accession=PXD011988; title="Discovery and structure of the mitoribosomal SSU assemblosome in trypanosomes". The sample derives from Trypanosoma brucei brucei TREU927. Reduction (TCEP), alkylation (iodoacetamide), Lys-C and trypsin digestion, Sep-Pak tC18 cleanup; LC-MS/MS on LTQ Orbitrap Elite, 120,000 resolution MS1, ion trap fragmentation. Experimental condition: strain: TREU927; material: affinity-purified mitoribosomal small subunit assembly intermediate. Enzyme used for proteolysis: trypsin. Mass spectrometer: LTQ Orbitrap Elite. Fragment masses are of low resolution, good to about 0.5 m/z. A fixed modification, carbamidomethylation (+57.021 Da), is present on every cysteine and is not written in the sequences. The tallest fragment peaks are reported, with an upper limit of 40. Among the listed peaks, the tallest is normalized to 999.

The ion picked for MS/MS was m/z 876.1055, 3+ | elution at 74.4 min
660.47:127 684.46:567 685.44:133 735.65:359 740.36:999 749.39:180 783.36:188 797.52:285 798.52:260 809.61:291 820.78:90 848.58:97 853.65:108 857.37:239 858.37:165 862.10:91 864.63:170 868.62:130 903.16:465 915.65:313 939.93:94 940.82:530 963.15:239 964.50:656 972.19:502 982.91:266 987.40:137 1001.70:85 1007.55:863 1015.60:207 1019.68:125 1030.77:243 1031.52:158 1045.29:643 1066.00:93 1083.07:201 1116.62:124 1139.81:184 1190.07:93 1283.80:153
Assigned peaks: 684.46 -> y6 | 797.52 -> y7 | 868.62 -> y8 | 1015.60 -> y9 | 809.61 -> y14++ | 987.40 -> y17++ | 1030.77 -> y18++ | 1066.00 -> y19++ | 1139.81 -> y20++ | 1190.07 -> y21++ | 915.65 -> b16++ | 972.19 -> b17++ | 749.39 -> b7-H2O | 963.15 -> b17-H2O++ | 685.44 -> y6 isotope
Likeliest peptide: SCTFASLQNPPEEQFALPSVLLR + a sodium ion in place of a proton (+21.982 Da) (site open)
Confidence: uncertain
Neutral mass: 2625.295 Da